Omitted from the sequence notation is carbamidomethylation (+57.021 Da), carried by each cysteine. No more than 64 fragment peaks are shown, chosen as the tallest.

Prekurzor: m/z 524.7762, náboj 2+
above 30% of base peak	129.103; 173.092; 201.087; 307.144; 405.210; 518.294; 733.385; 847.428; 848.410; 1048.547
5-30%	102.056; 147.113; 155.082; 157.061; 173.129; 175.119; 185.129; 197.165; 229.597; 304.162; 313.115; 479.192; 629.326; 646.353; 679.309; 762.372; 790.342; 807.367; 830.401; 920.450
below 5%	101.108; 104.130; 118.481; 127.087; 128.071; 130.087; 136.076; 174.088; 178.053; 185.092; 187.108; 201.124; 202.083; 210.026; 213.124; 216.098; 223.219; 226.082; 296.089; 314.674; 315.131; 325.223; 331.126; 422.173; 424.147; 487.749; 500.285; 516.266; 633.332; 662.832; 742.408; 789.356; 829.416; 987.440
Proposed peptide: KIQSLGDCK
Probability: 90%
Modifications: only the fixed ones | Molecular formula: C43H77N13O15S | Theoretical neutral mass: 1047.5383 Da | Mass error: -0.4 ppm | Share of listed intensity explained: 21%
Fragment annotation:
ion	m/z
y1	147.113
y2	307.144
y3	422.173
y4	479.192
y6	679.309
y7	807.367
y8	920.450
b7	742.408
y1-H2O	129.103
y1-NH3	130.087
y7-H2O	789.356
y7-NH3	790.342
a1	101.108
parent-NH3++	516.266
parent	1048.547

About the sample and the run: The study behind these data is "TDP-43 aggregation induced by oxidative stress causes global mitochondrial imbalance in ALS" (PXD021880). Sample species: Mus musculus. Proteolysis was carried out with trypsin. Acquisition was done on Q Exactive HF. The peak lists were processed by MaxQuant, which moves fragments of known charge to their 1+ m/z.